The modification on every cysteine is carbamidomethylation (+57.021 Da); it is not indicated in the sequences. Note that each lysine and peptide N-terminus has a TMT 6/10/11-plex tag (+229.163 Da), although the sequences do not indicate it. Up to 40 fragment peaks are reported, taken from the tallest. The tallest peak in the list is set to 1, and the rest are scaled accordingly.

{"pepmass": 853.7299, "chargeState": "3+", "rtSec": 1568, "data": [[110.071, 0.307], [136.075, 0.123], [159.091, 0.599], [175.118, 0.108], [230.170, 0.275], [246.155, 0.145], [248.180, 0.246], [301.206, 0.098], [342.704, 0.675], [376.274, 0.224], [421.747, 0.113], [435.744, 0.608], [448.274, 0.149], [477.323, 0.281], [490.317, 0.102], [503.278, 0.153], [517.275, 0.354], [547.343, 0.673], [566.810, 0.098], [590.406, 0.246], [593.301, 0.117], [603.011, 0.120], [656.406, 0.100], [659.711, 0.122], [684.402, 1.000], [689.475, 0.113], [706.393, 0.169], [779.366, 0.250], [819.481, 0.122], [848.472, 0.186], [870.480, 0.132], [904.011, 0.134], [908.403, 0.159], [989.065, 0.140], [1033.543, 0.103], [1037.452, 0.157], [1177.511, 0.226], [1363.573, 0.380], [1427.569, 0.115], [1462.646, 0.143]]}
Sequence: AFVHWYVGEGM(ox)EEGEFAEAR (99%)
Modifications: oxidation on M11 | Chemical formula: C113[13C]4H164N27[15N]O35S | Bond coverage: 13 of 19 | Source protein: Tubulin alpha chain (CTHT_0015250, G0S1Y1) | Residues: 403-422 | Order not shown by the fragments: G8-M11, G14-E15, F16-E18
Explained peaks: y1 (175.118); y2 (246.155); y5 (593.301); y7 (779.366); y8 (908.403); y9 (1037.452); y13 (1427.569); b1 (301.206); b2 (448.274); b3 (547.343); b4 (684.402); b4^2 (342.704); b5 (870.480); b5^2 (435.744); b6 (1033.543); b6^2 (517.275); b7^2 (566.810); y11-64 (1177.511); y13-64 (1363.573); y14-64 (1462.646); a4 (656.406); Imm-H (110.071); Imm-Y (136.075); Imm-W (159.091); tag ion (230.170)

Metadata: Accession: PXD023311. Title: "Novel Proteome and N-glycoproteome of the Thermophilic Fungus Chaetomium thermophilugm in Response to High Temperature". Biological source: Thermochaetoides thermophila. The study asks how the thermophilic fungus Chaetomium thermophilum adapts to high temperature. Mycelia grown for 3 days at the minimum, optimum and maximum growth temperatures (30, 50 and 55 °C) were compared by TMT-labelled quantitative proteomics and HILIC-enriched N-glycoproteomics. Conditions of this sample: strain: CGMCC 3.17990; material: mycelium; medium: CCM medium; time: 3 days growth; temperature: 30, 50 and 55 °C mixed in one TMT set; fraction: 18. Peptides were generated by digestion with trypsin. Recorded with HCD fragmentation (instrument: Q Exactive Plus).